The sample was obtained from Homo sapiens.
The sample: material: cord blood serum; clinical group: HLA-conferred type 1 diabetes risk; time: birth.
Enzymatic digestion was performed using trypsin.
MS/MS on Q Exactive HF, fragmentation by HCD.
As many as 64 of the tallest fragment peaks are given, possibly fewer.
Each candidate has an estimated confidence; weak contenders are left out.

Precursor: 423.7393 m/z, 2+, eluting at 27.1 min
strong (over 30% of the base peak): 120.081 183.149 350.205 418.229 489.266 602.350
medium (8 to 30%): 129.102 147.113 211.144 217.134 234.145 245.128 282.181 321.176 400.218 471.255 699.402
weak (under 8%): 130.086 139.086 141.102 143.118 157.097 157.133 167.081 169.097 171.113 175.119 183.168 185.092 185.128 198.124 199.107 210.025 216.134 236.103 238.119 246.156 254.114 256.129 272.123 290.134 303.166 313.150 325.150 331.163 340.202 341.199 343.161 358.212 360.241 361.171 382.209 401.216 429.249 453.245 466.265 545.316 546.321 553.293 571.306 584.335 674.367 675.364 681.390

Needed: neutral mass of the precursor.
Take the m/z, subtract 1.00728, multiply what remains by 2, and you get 845.464 Da.

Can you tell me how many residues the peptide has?
It contains 8 residues.

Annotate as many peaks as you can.
120.081: immonium F, 129.102: y1-H2O, 130.086: y1-NH3, 141.102: internal AP-CO, 147.113: y1, 157.097: internal PS-CO, 157.133: internal LA-CO, 167.081: internal PS-H2O, 169.097: internal AP, 183.149: internal PL-CO, 185.092: internal PS, 185.128: internal LA, 211.144: internal PL, 216.134: y2-H2O, 217.134: a2, 234.145: y2, 238.119: internal APS-H2O, 245.128: b2, 254.114: internal PSS-H2O, 256.129: internal APS, 272.123: internal PSS, 282.181: internal PLA, 303.166: y3-H2O, 321.176: y3, 340.202: b3-H2O, 341.199: y7-H2O^2, 343.161: internal APSS, 350.205: y7^2, 358.212: b3, 400.218: y4-H2O, 418.229: y4, 429.249: b4, 466.265: internal PLAPS, 471.255: y5-H2O, 489.266: y5, 553.293: internal PLAPSS, 584.335: y6-H2O, 602.350: y6, 681.390: y7-H2O, 699.402: y7

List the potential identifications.
FPLAPSSK (high)

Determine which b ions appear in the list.
b2, b3 and b4.

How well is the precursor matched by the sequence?
The calculated m/z is 423.7396, so the error is -0.8 ppm.